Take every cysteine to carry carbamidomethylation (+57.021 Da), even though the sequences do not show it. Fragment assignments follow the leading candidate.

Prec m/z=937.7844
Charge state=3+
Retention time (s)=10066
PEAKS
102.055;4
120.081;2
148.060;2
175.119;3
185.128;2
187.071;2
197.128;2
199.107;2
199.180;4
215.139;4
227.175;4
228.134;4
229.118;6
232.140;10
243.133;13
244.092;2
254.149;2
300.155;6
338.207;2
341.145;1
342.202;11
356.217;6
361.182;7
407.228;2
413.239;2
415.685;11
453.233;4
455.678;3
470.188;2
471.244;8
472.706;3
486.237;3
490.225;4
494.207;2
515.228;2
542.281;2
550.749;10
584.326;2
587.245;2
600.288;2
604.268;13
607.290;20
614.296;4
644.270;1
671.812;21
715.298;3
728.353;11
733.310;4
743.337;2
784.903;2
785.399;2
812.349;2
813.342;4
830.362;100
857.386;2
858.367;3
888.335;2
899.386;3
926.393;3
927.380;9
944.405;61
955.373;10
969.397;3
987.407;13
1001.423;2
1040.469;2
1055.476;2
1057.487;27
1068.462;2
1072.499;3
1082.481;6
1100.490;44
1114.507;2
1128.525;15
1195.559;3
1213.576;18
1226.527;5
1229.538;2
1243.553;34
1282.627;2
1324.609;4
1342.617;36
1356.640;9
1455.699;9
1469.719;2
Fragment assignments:
102.055	immonium E
175.119	y1+
185.128	internal AL
187.071	internal DA
199.107	internal PT
199.180	internal LI-CO
215.139	internal EL-CO
227.175	internal LI
228.134	internal LN
229.118	internal ID
232.140	y2+
243.133	internal EL
244.092	internal EN
254.149	b3+
300.155	internal IDA
338.207	internal ELI-H2O
341.145	internal NPE
342.202	internal LID
356.217	internal ELI
361.182	y3+
413.239	internal LIDA
415.685	y7++
470.188	internal PENE
471.244	internal DELI
472.706	y8++
486.237	b5+
490.225	y4+
587.245	y5-NH3+
604.268	y5+
715.298	y6-H2O+
733.310	y6+
812.349	y7-H2O+
813.342	y7-NH3+
830.362	y7+
926.393	y8-H2O+
927.380	y8-NH3+
944.405	y8+
1040.469	y9-NH3+
1057.487	y9+
1128.525	y10+
1226.527	y11-NH3+
1243.553	y11+
1324.609	b12-H2O+
1342.617	b12+
1356.640	y12+
1455.699	b13+
1469.719	y13+
Candidate sequences: {"VGPTMEEDELIQLIDALNPENEEGR": 0.98}
Modified residues: none
Molecular formula: C118H191N31O46S

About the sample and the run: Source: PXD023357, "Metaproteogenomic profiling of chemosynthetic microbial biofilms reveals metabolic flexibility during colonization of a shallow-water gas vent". Experimental condition: organism: microbial mat metagenome (Epsilon- and Gammaproteobacteria); material: filamentous microbial biofilm; setting: shallow-water marine gas vent, about 3 m depth; extract: total protein, Laemmli buffer and urea, in-gel trypsin digest; method: label-free nanoLC-MS/MS, C18, Q Exactive HF, data-dependent acquisition. Digestion enzyme: trypsin.